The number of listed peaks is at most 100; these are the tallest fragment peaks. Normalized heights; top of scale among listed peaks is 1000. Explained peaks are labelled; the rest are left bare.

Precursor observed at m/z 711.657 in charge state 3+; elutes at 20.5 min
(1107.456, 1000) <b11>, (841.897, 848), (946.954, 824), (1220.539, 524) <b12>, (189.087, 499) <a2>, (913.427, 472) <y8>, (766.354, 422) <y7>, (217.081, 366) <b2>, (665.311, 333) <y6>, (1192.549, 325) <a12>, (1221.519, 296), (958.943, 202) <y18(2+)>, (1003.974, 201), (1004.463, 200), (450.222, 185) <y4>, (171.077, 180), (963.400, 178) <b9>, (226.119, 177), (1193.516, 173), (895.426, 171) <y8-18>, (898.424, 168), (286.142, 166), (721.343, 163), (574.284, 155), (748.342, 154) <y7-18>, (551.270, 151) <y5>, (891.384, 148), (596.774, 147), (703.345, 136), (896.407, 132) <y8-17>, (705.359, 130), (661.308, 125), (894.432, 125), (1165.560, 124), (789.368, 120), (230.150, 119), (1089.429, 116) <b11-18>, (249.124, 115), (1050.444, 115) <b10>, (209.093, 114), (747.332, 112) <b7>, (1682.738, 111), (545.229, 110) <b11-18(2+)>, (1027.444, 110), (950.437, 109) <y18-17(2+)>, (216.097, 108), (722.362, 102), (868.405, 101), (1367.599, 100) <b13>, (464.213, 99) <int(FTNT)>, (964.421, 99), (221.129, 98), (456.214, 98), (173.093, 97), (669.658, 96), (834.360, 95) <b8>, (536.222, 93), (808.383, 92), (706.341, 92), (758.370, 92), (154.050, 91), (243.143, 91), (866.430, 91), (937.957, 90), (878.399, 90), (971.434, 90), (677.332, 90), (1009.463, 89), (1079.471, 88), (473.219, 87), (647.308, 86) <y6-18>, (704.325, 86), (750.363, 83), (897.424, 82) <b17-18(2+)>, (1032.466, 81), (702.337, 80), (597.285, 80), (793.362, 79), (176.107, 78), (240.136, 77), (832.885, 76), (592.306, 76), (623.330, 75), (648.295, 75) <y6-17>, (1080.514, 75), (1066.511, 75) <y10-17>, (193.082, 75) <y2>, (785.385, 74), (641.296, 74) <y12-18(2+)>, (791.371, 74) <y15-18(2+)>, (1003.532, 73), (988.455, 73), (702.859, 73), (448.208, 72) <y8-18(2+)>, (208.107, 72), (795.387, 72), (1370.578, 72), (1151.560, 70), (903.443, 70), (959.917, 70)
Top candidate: SETESRGSESGIFTNTKESS
Confidence: 98%
PTMs: none
Elemental formula: C85H137N25O39
Intensity explained: 42%
Bonds covered: 12 of 19
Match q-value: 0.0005
Neutral mass: 2131.949 Da
Stretches of unproven order: S1-E2, T3-G7, K17-E18

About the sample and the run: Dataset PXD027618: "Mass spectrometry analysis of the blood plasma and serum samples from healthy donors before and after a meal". Source organism: Homo sapiens. Take into account that no protease digestion was applied to these peptides. Which instrument? Q Exactive HF.